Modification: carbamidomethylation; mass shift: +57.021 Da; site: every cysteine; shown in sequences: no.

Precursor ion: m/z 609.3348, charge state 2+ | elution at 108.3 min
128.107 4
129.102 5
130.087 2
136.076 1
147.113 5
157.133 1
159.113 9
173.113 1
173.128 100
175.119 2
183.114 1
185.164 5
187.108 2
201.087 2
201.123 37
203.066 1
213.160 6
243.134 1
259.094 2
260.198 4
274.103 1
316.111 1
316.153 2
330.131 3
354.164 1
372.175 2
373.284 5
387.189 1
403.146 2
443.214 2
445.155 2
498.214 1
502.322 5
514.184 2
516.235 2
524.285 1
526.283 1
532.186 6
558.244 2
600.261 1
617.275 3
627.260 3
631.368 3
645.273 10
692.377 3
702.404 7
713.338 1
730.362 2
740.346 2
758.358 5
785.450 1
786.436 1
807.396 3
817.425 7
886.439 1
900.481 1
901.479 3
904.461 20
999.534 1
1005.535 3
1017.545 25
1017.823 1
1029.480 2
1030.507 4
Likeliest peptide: TVLSDAEELLK - 99%
Molecular formula: C53H92N12O20; Calculated monoisotopic mass: 1216.6551 Da; Mass error: -0.0 ppm; Explained intensity: 75%; Cleavages seen: 9 of 10; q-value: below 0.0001; Protein: DUF883 domain-containing protein (elaB, Q1LJZ6); Location: 6-16
Fragment assignments:
173.128: a2
201.123: b2
1017.545: y9
904.461: y8
817.425: y7
702.404: y6
213.160: int(VL)
129.102: y1-18
373.284: y3
147.113: y1
185.164: int(VL-28)
502.322: y4
260.198: y2
330.131: int(AEE)
631.368: y5
445.155: int(DAEE)
443.214: int(AEEL)
403.146: int(SDAE)
130.087: y1-17
201.087: int(AE)
372.175: int(EEL)
259.094: int(EE)
316.153: int(LSD)
999.534: y9-18
274.103: int(SDA)
203.066: int(SD)
886.439: y8-18
387.189: int(LSDA)
243.134: int(EL)
354.164: int(EEL-18)
183.114: b2-18

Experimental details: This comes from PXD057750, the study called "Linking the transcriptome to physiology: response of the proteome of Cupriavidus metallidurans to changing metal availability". Species: Cupriavidus metallidurans CH34. Experimental condition: medium: Tris-buffered mineral salt medium with sodium gluconate. Digestion of the proteins employed trypsin. The spectra come from Orbitrap Exploris 480, and fragmentation was by HCD.